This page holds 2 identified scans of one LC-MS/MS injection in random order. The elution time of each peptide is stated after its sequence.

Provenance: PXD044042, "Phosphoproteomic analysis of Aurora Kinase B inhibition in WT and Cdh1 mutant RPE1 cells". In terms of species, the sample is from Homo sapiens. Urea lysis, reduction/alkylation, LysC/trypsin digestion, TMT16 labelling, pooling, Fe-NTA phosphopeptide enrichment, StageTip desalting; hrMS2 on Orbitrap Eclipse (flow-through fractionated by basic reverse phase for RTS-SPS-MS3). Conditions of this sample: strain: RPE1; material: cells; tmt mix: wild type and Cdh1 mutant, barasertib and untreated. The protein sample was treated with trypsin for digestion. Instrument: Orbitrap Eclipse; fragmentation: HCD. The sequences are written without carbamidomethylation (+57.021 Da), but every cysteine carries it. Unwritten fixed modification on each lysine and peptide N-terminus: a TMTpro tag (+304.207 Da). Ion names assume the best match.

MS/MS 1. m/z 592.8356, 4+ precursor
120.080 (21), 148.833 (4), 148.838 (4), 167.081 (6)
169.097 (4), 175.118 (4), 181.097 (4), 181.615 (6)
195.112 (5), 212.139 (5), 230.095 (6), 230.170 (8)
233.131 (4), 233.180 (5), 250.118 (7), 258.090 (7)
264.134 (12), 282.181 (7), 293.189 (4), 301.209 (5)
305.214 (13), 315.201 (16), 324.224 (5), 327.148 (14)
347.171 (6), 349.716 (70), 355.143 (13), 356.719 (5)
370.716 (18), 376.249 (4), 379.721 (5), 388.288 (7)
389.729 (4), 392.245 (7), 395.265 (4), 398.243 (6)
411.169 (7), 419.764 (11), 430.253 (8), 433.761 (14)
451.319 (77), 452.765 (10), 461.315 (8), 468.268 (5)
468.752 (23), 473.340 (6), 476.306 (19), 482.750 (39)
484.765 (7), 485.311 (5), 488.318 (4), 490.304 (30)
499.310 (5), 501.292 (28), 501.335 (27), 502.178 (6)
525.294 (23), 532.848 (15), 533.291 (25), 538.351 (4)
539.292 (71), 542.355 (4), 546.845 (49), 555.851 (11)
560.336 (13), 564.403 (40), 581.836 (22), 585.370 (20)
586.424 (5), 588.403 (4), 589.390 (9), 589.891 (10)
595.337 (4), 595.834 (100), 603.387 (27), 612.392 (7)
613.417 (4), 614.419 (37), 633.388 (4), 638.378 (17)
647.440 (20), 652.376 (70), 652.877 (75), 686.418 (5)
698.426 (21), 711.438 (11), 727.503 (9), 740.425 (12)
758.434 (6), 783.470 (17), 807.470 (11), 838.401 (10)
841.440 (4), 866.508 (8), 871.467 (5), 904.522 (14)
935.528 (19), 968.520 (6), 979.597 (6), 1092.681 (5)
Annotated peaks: 451.319 [y1+]; 564.403 [y2+]; 711.438 [y3+]; 871.467 [y4+]; 968.520 [y5+]; 484.765 [y5++]; 533.291 [y6++]; 461.315 [b1+]; 482.750 [b6++]; 539.292 [b7++]; 595.834 [b8++]; 652.376 [b9++]; 647.440 [y3-CH4SO+]; 807.470 [y4-CH4SO+]; 904.522 [y5-CH4SO+]; 452.765 [y5-CH4SO++]; 501.292 [y6-CH4SO++]; 698.426 [b4-H3PO4+]; 349.716 [b4-H3PO4++]; 398.243 [b5-H3PO4++]; 866.508 [b6-H3PO4+]; 433.761 [b6-H3PO4++]; 979.597 [b7-H3PO4+]; 490.304 [b7-H3PO4++]; 1092.681 [b8-H3PO4+]; 546.845 [b8-H3PO4++]; 603.387 [b9-H3PO4++]; 740.425 [b11-H2O++]; 169.097 [int(PA)]; 195.112 [int(PP)]; 230.095 [int(PC-CO)]; 258.090 [int(PC)]; 282.181 [int(PAL)]; 355.143 [int(PPC)]; 395.265 [int(PALL)]; 502.178 [int(PPCM[+15.9949])]; 305.214 [intact tag]; 652.877 [b9++ 13C]
Proposed peptides:
- RPAS[+79.9663]PALLLPPCM[+15.9949]LK (prob. 99%)
RT (min): 76.6

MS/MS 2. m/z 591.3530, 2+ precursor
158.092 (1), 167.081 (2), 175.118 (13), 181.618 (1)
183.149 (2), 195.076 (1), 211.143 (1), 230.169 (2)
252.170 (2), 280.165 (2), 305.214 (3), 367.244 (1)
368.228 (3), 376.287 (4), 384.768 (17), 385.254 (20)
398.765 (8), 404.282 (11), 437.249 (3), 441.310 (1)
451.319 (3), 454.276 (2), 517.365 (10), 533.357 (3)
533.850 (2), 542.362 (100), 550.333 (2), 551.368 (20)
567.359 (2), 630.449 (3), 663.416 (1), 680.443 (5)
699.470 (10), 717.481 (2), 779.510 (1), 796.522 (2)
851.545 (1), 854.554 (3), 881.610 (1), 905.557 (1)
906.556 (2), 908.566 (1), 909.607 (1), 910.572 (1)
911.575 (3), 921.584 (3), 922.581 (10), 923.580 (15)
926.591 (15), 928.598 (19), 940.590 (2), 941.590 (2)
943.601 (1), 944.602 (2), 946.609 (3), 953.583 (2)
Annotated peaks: 175.118 [y1+]; 385.254 [y3+]; 404.282 [b1+]; 517.365 [b2+]; 630.449 [b3+]; 158.092 [y1-NH3+]; 367.244 [y3-H2O+]; 368.228 [y3-NH3+]; 454.276 [y4-H3PO4+]; 567.359 [y5-H3PO4+]; 680.443 [y6-H3PO4+]; 699.470 [b4-H3PO4+]; 796.522 [b5-H3PO4+]; 909.607 [b6-H3PO4+]; 376.287 [a1+]; 542.362 [precursor-H3PO4++]; 183.149 [int(PI-CO)]; 211.143 [int(PI)]; 305.214 [intact tag]
Proposed peptides:
- VLLS[+79.9663]PIR (prob. 99%)
RT (min): 60.6